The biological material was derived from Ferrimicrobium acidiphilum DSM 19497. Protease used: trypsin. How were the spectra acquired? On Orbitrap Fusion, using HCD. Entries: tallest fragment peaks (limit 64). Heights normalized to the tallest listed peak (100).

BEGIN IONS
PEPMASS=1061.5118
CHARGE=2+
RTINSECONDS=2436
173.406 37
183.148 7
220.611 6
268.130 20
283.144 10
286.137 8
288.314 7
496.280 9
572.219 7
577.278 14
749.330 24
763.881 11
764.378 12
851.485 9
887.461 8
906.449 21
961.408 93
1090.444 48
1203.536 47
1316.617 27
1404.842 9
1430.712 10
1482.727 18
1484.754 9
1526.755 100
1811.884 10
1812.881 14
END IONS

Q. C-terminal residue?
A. Arginine (R).

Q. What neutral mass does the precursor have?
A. From (m/z − 1.00728) × 2 we get 2121.009 Da.

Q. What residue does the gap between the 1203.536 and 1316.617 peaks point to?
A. Taking the difference yields 113.081, in agreement with leucine or isoleucine (L/I), residue mass 113.084.

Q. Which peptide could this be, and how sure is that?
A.
  YFPSTPILLEPDGDLEC[+57.0215]R, 0.99

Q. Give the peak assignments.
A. 577.28 = y4; 749.33 = y6; 961.41 = y8; 1090.44 = y9; 1203.54 = y10; 1316.62 = y11; 1526.76 = y13; 763.88 = y13++; 1811.88 = y16; 906.45 = y16++; 1430.71 = b13; 283.14 = a2; 496.28 = int(PSTPI); 764.38 = y13++ iso1; 1812.88 = y16 iso1

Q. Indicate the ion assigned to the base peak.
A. Ion y13 is the peak at m/z 1526.755: the last 13 residues (PILLEPDGDLECR), charge 1+.

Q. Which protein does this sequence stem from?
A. Hyaluronan synthase (hyaD2, A0A0D8FWF3), residues 712 to 729.

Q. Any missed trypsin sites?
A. No site was missed.